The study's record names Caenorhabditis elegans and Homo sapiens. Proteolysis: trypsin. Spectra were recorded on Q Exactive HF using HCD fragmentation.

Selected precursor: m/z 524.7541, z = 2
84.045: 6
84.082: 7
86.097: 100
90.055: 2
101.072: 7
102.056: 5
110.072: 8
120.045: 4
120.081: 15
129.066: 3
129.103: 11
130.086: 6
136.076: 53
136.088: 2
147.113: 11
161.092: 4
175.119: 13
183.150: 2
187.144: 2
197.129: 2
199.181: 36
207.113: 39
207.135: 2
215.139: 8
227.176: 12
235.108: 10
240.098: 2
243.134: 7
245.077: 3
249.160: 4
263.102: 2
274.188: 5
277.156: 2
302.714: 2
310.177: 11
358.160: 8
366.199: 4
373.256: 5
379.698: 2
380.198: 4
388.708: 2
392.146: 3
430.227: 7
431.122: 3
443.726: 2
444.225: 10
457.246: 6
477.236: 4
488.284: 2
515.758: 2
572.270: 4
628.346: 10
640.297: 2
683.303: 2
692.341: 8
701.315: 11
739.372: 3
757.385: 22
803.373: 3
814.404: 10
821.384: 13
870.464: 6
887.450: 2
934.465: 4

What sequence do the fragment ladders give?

In neutral form, the 2+ precursor at m/z 524.7541 has a mass of 1047.494 Da.

y ladder, starting at 19.018 for water plus a proton, read from the C-terminus:
y1 147.113: +128.095 = K
y2 310.177: +163.064 = Y
y3 457.246: +147.069 = F
y4 572.270: +115.024 = D
y5 701.315: +129.045 = E
y6 814.404: +113.089 = L/I
MH+ - last y ion: 234.10 = tentatively A + Y, or F + S, or H + P, order unknown

b ladder, read from the N-terminal end, beginning with a proton (1.007):
b2 235.108: +234.101 = tentatively A + Y, or F + S, or H + P, order unknown
b4 477.236: +242.128 = tentatively E + L/I, or K + N, order unknown

Partial sequence: (234.101 Da)LEDFYK. Any L could be I.

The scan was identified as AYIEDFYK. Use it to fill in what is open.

AY accounts for the 234.101 gap (calc. 234.100).
Total: 1047.491 Da calculated, 1047.494 Da from the precursor.

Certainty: confident
Marked peaks: E-H2O immonium 84.045 | K-NH3 immonium 84.082 | L/I immonium 86.097 | E immonium 102.056 | F immonium 120.081 | y1-H2O+ 129.103 | y1-NH3+ 130.086 | Y immonium 136.076 | y1+ 147.113 | a2+ 207.113 | internal-IE-CO 215.139 | b2+ 235.108 | internal-IE 243.134 | internal-ED 245.077 | internal-YI-CO 249.160 | internal-DF 263.102 | internal-YI 277.156 | y2+ 310.177 | internal-IED 358.160 | internal-EDF 392.146 | y3+ 457.246 | b4+ 477.236 | y4+ 572.270 | y5-H2O+ 683.303 | y5+ 701.315 | y6+ 814.404